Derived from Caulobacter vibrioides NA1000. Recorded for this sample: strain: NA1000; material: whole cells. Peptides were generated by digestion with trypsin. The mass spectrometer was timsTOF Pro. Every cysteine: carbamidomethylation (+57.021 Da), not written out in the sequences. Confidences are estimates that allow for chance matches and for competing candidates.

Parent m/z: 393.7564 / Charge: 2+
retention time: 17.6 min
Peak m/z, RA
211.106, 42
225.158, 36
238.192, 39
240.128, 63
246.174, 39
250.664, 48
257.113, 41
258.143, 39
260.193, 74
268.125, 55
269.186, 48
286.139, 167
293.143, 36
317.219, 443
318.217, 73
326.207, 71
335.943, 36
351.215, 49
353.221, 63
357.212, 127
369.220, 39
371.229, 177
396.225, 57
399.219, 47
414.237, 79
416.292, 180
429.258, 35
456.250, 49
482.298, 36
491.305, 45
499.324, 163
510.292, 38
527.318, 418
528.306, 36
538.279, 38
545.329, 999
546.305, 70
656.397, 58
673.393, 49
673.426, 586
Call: LKEVGLK (near certain)
PTMs: none; Elemental formula: C36H67N9O10; Calculated monoisotopic mass: 785.5011 Da; Matched intensity: 77%; Source protein: 4-hydroxy-3-methylbut-2-enyl diphosphate reductase (ispH, Q9A345); Species: Caulobacter vibrioides; Measured neutral mass: 785.498 Da; Residues the ladder does not order: L6-K7
Matched peaks: b2-NH3 225.158; internal KE 258.143; y2 260.193; internal EVG 286.139; y3 317.219; b3-H2O 353.221; internal KEV 357.212; b3 371.229; internal KEVG 414.237; y4 416.292; a5 499.324; b5-NH3 510.292; b5 527.318; y5-NH3 528.306; y5 545.329; y6-NH3 656.397; y6 673.426